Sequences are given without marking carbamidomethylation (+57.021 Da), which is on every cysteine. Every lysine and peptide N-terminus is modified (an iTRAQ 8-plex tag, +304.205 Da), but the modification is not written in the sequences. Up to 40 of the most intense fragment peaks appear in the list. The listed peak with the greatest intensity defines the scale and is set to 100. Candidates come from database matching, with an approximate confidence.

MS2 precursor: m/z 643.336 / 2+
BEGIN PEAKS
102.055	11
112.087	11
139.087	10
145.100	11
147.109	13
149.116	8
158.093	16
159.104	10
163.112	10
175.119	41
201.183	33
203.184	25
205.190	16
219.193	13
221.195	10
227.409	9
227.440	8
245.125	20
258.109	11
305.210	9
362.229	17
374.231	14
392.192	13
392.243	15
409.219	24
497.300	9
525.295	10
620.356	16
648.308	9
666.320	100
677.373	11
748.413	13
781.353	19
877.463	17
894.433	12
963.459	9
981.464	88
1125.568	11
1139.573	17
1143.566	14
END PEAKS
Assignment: SLDGAEFSR 0.99
Molecular formula: C48[13C]7H88N15[15N]O19
Matched intensity: 50%
Backbone bonds with an ion: 7 of 8
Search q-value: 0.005
Measured neutral mass: 1284.657 Da
Order not fixed by the main ion series: F7-S8
Interpreted peaks: {"666.320": "y6", "175.119": "y1", "409.219": "y3", "245.125": "y2-17", "781.353": "y7", "877.463": "b6", "158.093": "y1-17", "620.356": "b3", "392.243": "b1", "748.413": "b5", "392.192": "y3-17", "894.433": "y8", "112.087": "imm(R-17)", "677.373": "b4", "102.055": "imm(E)", "258.109": "int GAE", "305.210": "whole tag", "648.308": "y6-18"}

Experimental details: Sample from Capra hircus. Experimental condition: strain: Anhui white goat; material: ovary; itraq mix: prepubertal and pubertal ovaries. The proteins underwent trypsin digestion. Note that the instrument was Q Exactive HF.